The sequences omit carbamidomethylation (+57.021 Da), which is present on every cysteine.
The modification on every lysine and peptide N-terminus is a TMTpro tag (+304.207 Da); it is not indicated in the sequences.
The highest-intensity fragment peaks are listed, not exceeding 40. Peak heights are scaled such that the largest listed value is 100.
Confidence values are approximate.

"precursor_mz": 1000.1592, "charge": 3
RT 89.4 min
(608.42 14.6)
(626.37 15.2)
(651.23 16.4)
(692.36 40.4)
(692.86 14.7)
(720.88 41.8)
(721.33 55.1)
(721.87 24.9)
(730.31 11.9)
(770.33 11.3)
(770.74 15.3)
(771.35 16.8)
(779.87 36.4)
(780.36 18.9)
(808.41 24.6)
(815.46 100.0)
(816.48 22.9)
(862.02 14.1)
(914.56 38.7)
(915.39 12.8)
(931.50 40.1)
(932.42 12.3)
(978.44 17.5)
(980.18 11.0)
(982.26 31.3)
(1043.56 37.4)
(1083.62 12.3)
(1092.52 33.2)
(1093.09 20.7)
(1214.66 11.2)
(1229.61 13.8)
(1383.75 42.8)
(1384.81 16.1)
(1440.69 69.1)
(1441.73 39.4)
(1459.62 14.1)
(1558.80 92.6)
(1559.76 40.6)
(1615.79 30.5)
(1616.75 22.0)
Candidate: GFVYCPADSSAVGPGWEVPVEEVSR
Conf.: 0.90
Modifications: only the fixed ones
Calculated monoisotopic mass: 2997.4503 Da
Bond coverage: 10 of 24
From protein: Short-chain dehydrogenase/reductase SDR (KY5_0701, A0A291Q1X7)
Organism: Streptomyces formicae
Termini: one end was not made by the enzyme
Residues the ladder does not order: G1-V3, Y4-C5, P6-D8, S9-A11, P14-G15, P19-R25
Assigned peaks: y7 at 815.46, b12 at 1558.80, y13 at 1440.69, y13^2+ at 721.33, y12 at 1383.75, b12 iso1 at 1559.76, y12^2+ at 692.36, b5 at 931.50, y13 iso1 at 1441.73, y8 at 914.56, y9 at 1043.56, b12^2+ at 779.87, b18^2+ at 1092.52, b13 at 1615.79, b13^2+ at 808.41, y7 iso1 at 816.48, b13 iso1 at 1616.75, b16^2+ at 978.44, y12 iso1 at 1384.81, b3 at 608.42, b11 at 1459.62, y10 at 1229.61, y8 iso1 at 915.39, b18-H2O^2+ at 1083.62, b5 iso1 at 932.42, y14^2+ at 770.33, b8 at 1214.66

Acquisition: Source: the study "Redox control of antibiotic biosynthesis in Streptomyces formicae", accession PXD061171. Sample from Streptomyces formicae. Recorded for this sample: material: whole-cell biomass; medium: SFM agar; time: 5 days growth. Digestion: trypsin. How were the spectra acquired? On Orbitrap Eclipse, using CID. The fragment scans are low resolution (about ±0.5 m/z).